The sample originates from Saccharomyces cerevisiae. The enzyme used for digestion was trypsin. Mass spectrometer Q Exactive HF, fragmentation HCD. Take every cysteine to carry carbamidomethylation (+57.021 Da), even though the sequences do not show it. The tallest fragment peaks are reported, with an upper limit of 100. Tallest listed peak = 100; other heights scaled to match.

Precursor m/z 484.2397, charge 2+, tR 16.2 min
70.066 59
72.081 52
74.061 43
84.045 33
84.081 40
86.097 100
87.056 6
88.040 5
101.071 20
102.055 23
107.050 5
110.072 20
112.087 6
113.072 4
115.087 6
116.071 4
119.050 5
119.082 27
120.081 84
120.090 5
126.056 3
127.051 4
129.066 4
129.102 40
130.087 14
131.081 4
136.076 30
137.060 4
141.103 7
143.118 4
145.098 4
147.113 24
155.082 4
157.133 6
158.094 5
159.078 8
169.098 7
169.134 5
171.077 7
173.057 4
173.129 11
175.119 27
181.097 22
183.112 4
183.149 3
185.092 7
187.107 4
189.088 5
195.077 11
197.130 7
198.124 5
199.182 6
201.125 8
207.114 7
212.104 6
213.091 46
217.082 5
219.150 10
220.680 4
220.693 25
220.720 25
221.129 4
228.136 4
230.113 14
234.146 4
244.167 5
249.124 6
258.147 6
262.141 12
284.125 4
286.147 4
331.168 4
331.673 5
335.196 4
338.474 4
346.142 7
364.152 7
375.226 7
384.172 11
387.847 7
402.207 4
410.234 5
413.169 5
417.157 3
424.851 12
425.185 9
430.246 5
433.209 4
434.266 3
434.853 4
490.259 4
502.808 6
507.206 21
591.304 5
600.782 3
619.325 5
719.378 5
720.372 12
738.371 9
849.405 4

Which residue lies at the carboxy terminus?
Lysine, symbol K.

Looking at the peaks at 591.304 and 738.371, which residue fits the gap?
The observed gap, 147.067, agrees with the residue mass of phenylalanine (F), 147.068.

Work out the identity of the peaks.
147.11 is y1; 262.14 is y2; 375.23 is y3; 490.26 is y4; 591.30 is y5; 738.37 is y6; 230.11 is b2; 129.10 is y1-H2O; 130.09 is y1-NH3; 720.37 is y6-H2O; 849.41 is y7-NH3; 212.10 is b2-H2O; 213.09 is b2-NH3; 74.06 is a1; 346.14 is internal FTD-H2O; 364.15 is internal FTD; 84.05 is imm. Q-NH3; 84.08 is imm. K-NH3; 86.10 is imm. L/I; 88.04 is imm. D; 101.07 is imm. Q; 120.08 is imm. F

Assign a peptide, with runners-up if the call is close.
TQFTDIDK
ID confidence: 99%

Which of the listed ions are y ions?
y1, y2, y3, y4, y5 and y6.

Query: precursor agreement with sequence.
Calculation gives m/z 484.2402, hence an error of -1.0 ppm.

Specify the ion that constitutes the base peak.
The annotation at m/z 86.097 is imm. L/I, which stands for the immonium ion of leucine or isoleucine.

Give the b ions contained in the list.
b2.